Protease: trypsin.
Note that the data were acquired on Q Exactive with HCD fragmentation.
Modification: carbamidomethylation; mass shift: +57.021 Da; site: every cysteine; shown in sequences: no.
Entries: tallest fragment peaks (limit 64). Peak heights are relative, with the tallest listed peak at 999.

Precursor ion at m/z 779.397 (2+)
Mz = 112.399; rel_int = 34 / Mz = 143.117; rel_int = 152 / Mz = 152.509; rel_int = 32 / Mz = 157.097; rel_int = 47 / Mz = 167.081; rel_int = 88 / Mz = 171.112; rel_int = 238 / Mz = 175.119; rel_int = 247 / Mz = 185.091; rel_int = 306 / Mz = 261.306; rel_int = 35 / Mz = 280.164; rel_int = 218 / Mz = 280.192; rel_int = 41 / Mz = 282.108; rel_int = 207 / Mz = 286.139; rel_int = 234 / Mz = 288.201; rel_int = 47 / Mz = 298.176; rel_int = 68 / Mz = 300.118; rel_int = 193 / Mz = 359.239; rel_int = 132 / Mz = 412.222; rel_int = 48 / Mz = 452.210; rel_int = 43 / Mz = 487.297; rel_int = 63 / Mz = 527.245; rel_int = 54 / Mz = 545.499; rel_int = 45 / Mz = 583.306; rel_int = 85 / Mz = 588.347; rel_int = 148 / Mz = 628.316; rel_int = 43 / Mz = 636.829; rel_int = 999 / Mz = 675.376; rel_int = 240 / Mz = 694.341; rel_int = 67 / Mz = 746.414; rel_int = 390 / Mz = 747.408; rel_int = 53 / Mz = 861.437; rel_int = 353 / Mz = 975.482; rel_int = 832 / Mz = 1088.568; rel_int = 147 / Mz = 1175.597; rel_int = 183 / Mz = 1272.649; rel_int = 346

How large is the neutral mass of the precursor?
M = (m/z − 1.00728) × 2 = 1556.779 Da.

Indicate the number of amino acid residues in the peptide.
It has 15 residues.

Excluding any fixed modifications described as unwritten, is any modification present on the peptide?
The answer is no.

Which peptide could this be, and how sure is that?
VADPSINDASTQAIR (99%)

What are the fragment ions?
y12(2+) (636.83) | y9 (975.48) | y7 (746.41) | y8 (861.44) | y12 (1272.65) | int(PS) (185.09) | y1 (175.12) | y6 (675.38) | b2 (171.11) | b3 (286.14) | int(PSI-18) (280.16) | int(DPS-18) (282.11) | int(DPS) (300.12) | y11 (1175.60) | a2 (143.12) | y5 (588.35) | y10 (1088.57) | y3 (359.24) | int(PS-18) (167.08) | b6 (583.31) | int(PSI) (298.18) | y13(2+) (694.34) | y4 (487.30) | int(PSIND) (527.25) | int(PS-28) (157.10) | y2 (288.20) | b5-18 (452.21) | y12-17(2+) (628.32)

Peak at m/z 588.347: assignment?
The ion y5 accounts for m/z 588.347: the last 5 residues (TQAIR), charge 1+.

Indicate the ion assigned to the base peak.
The ion y12(2+) accounts for m/z 636.829: the last 12 residues (PSINDASTQAIR), charge 2+.

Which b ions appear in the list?
b2, b3 and b6.

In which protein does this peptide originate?
Caffeoyl-CoA O-methyltransferase (TRIADDRAFT_38523, B3SD90, Trichoplax adhaerens), residues 173 to 187.